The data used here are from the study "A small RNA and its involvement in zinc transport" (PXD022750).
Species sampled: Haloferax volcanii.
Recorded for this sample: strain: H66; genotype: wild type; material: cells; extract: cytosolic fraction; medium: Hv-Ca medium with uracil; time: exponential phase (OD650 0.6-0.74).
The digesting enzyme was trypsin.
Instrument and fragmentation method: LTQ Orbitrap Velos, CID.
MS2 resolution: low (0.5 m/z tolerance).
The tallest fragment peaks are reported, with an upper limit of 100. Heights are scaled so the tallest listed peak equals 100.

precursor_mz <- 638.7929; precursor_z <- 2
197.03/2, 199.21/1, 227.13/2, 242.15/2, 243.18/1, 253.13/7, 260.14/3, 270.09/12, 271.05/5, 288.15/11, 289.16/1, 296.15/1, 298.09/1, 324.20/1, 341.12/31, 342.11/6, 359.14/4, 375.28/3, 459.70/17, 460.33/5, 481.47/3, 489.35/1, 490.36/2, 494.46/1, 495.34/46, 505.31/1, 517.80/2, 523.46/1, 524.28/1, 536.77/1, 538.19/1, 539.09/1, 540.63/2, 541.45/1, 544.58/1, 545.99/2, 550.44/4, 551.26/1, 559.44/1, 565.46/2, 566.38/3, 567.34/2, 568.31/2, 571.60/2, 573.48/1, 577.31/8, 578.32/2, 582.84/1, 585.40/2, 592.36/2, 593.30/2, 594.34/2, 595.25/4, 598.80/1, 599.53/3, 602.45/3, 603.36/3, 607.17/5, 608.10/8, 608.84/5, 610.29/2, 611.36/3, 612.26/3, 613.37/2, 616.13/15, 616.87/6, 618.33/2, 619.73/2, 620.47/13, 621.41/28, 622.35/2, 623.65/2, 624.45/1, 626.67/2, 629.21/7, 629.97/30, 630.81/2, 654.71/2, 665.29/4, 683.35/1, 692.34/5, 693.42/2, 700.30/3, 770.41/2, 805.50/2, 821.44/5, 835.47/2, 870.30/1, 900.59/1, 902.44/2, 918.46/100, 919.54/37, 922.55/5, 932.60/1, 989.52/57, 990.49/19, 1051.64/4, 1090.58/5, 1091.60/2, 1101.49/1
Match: WTAPEDSDSLR (99%)
Share of listed intensity explained: 64%
Backbone bonds with an ion: 8 of 10
Order not shown by the fragments: S9-R11
What each peak is: 375.28 = y3, 490.36 = y4, 577.31 = y5, 692.34 = y6, 821.44 = y7, 918.46 = y8, 459.70 = y8++, 989.52 = y9, 495.34 = y9++, 1090.58 = y10, 359.14 = b3, 585.40 = b5, 700.30 = b6, 902.44 = b8, 270.09 = b2-H2O, 341.12 = b3-H2O, 260.14 = a2, 288.15 = b2 or y2, 629.97 = precursor-H2O++, 578.32 = y5 13C, 693.42 = y6 13C, 919.54 = y8 13C, 990.49 = y9 13C, 1091.60 = y10 13C